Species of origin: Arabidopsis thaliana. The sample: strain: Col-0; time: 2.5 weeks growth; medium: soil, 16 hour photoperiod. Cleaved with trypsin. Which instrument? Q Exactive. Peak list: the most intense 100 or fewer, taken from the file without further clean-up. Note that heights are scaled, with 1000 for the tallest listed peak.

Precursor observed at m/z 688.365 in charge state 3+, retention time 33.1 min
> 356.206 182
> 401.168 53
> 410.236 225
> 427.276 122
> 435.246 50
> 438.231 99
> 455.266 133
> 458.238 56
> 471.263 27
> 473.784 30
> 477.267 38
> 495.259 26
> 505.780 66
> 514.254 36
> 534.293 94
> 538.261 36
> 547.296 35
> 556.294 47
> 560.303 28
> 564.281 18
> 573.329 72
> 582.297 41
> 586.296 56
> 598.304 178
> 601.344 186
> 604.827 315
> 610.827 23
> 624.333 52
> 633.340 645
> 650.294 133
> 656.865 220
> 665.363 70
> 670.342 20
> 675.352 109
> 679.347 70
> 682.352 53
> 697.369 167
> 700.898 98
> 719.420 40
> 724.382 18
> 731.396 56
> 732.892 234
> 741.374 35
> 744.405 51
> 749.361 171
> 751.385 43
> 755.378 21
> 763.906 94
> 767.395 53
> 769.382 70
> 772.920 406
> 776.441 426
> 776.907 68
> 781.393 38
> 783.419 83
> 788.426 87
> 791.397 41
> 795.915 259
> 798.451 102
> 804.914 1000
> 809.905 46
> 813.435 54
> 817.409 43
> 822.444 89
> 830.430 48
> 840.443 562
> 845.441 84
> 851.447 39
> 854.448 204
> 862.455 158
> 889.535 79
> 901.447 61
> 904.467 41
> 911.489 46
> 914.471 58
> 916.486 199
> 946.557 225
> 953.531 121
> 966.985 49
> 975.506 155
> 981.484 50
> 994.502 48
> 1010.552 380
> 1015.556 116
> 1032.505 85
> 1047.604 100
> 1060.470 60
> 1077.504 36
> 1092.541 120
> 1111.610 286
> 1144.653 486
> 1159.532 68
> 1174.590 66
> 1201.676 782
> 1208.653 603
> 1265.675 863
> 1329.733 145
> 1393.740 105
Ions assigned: 435.246 [y3], 598.304 [y4], 783.419 [y5], 840.443 [y6], 953.531 [y7], 477.267 [y7^2], 1010.552 [y8], 505.780 [y8^2], 1111.610 [y9], 556.294 [y9^2], 1208.653 [y10], 604.827 [y10^2], 1265.675 [y11], 633.340 [y11^2], 1393.740 [y12], 697.369 [y12^2], 732.892 [y13^2], 804.914 [y15^2], 854.448 [y16^2], 911.489 [y17^2], 975.506 [y19^2], 455.266 [b5], 670.342 [b8], 719.420 [y5-CH4SO], 776.441 [y6-CH4SO], 889.535 [y7-CH4SO], 946.557 [y8-CH4SO], 1047.604 [y9-CH4SO], 547.296 [y9-H2O^2], 1144.653 [y10-CH4SO], 1201.676 [y11-CH4SO], 601.344 [y11-CH4SO^2], 624.333 [y11-H2O^2], 1329.733 [y12-CH4SO], 767.395 [y14-H2O^2], 772.920 [y15-CH4SO^2], 795.915 [y15-H2O^2], 845.441 [y16-H2O^2], 966.985 [y19-NH3^2], 438.231 [b5-NH3], 495.259 [b6-NH3], 582.297 [b7-NH3], 781.393 [b9-NH3], 1092.541 [b13-H2O], 724.382 [b16-H2O^2], 862.455 [b18-H2O^2], 682.352 [precursor-H2O^3]
Best match: LGANVGSAQGPTGLGK[Carbamidomethyl]YLM[Oxidation]R [0.90]
Chemical formula: C88H147N27O28S; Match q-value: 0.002; Taxon: Arabidopsis thaliana; Order taken from the database: G2-A3, G6-S7, L18-R20